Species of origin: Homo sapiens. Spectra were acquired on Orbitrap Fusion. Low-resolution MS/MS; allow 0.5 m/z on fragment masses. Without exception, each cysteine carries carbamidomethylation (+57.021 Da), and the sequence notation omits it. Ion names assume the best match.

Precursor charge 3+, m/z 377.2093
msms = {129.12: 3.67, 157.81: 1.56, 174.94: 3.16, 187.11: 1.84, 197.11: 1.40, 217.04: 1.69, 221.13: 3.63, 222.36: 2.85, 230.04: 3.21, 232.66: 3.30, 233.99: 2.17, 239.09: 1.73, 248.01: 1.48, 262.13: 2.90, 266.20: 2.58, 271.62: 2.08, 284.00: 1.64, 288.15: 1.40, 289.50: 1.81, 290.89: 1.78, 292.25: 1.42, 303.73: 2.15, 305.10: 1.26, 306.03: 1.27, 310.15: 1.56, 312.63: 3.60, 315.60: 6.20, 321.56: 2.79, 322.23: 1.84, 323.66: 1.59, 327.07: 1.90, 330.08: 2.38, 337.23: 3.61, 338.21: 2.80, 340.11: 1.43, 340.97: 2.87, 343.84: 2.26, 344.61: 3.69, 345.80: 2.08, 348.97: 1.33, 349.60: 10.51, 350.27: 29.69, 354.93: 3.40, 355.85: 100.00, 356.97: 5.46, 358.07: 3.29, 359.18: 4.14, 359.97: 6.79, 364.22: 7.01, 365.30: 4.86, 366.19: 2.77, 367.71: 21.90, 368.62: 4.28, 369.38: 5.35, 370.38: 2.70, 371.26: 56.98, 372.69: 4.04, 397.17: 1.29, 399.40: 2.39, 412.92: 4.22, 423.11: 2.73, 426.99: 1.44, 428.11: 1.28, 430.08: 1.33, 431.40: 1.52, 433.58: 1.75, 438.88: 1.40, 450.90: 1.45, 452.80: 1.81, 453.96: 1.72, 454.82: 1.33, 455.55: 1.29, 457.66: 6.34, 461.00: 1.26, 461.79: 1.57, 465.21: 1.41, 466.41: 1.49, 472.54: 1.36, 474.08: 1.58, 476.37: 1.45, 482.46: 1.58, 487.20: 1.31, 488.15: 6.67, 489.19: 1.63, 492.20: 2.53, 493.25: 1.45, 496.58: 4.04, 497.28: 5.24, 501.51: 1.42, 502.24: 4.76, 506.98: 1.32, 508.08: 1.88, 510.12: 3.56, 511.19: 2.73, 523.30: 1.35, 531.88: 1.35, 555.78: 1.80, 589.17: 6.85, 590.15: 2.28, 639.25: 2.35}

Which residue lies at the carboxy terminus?
Residue: arginine (R).

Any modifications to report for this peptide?
Yes. Modification entry: oxidation on M2.

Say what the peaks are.
174.94 y1, 350.27 y6-H2O(2+), 371.26 p-H2O(3+), 589.17 y5, 590.15 y5 isotope

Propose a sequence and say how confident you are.
1. HM[Oxidation]KQTLSLR	0.90